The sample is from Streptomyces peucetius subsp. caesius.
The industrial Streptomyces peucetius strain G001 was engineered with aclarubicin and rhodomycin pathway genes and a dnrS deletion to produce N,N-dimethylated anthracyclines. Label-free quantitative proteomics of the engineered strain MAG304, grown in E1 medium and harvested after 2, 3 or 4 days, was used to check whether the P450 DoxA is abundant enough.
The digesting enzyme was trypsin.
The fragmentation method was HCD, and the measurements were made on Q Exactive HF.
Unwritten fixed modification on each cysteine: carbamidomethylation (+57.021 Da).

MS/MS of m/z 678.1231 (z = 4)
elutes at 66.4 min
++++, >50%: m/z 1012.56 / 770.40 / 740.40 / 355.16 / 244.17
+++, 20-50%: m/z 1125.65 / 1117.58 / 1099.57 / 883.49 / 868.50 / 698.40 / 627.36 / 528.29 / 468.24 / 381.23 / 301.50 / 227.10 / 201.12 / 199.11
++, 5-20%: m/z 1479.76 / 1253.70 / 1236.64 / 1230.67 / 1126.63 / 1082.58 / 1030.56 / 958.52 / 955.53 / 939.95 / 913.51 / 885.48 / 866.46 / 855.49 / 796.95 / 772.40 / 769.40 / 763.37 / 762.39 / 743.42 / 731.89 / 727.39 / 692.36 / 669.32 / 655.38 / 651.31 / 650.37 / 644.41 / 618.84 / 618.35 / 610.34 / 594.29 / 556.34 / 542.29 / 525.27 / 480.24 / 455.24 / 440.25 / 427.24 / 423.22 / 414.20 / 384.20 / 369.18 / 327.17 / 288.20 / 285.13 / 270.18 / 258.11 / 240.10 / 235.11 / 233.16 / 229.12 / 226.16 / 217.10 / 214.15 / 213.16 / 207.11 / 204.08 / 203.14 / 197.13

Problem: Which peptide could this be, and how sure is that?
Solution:
1. KLGNELDLFSIPEQIGSGLAVFHPK 99%

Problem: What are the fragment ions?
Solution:
  199.11 internal PE-CO
  201.12 internal SI
  226.16 y_2-H2O
  227.10 internal PE
  229.12 internal LD
  240.10 internal EQ-H2O
  244.17 y_2
  258.11 internal EQ
  285.13 internal FH
  355.16 internal PEQ
  381.23 y_3
  384.20 internal VFH
  414.20 internal LGNE
  468.24 internal IPEQ
  525.27 b_5-NH3
  528.29 y_4
  542.29 b_5
  610.34 y_5-NH3
  618.35 y_12-H2O++
  618.84 y_12-NH3++
  627.36 y_5
  655.38 b_6
  698.40 y_6
  731.89 y_14-NH3++
  740.40 y_14++
  770.40 b_7
  796.95 y_15++
  866.46 b_8-NH3
  868.50 y_8
  883.49 b_8
  955.53 y_9
  1012.56 y_10
  1030.56 b_9
  1082.58 b_21-H2O++
  1099.57 b_10-H2O
  1117.58 b_10
  1125.65 y_11
  1230.67 b_11
  1253.70 y_12

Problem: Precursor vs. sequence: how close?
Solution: m/z calculated: 678.1207. Resulting error: +3.5 ppm.

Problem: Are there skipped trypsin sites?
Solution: It contains 1, located after K1.

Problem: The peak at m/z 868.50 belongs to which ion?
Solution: What appears at m/z 868.50 is y_8, namely the last 8 residues (GLAVFHPK), charge 1+.